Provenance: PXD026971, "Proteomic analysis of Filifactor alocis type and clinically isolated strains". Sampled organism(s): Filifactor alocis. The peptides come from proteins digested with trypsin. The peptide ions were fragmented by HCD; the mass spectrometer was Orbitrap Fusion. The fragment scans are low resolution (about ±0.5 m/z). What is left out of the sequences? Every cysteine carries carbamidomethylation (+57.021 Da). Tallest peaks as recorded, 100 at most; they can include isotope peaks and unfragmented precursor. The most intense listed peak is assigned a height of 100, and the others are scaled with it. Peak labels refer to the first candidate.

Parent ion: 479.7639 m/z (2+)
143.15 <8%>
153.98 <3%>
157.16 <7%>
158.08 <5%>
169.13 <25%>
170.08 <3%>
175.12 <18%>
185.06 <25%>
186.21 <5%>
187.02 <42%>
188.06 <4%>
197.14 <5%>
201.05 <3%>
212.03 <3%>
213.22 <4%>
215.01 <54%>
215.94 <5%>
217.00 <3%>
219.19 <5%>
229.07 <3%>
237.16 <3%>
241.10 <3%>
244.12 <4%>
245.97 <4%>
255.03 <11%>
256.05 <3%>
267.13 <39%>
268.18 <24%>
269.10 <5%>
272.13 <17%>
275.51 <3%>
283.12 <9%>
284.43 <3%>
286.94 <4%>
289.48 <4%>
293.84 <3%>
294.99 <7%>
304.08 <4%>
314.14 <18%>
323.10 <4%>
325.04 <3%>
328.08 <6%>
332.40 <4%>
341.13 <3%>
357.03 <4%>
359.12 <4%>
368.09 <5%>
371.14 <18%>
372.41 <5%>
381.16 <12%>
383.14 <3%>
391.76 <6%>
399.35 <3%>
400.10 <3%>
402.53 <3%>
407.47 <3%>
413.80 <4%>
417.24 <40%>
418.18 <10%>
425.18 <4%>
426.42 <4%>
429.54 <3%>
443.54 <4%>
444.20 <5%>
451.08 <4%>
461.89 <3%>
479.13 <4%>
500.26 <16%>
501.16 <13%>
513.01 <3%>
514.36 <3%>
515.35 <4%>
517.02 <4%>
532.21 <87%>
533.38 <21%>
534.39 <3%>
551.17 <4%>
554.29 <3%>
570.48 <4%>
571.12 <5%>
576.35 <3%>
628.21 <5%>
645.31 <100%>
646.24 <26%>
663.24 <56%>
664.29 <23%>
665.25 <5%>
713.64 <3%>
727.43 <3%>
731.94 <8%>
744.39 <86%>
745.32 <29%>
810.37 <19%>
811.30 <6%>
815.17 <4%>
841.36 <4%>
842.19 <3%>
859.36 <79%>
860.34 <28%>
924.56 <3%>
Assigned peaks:
  175.12 y1 +R
  304.08 y2 +E
  417.24 y3 +I
  532.21 y4 +D
  267.13 y4^2+
  645.31 y5 +L
  744.39 y6 +V
  859.36 y7 +D
  215.01 b2 +VD
  314.14 b3 +V
  841.36 y7-18
  197.14 b2-18
  187.02 a2
  418.18 y3 isotope
  533.38 y4 isotope
  646.24 y5 isotope
  745.32 y6 isotope
  842.19 y7-18 isotope
  860.34 y7 isotope
Proposed sequence: VDVLDIER
Estimated probability: 0.99
Other possibilities: none close
Formula: C41H71N11O15
Organism: Filifactor alocis
Observed mass: 957.513 Da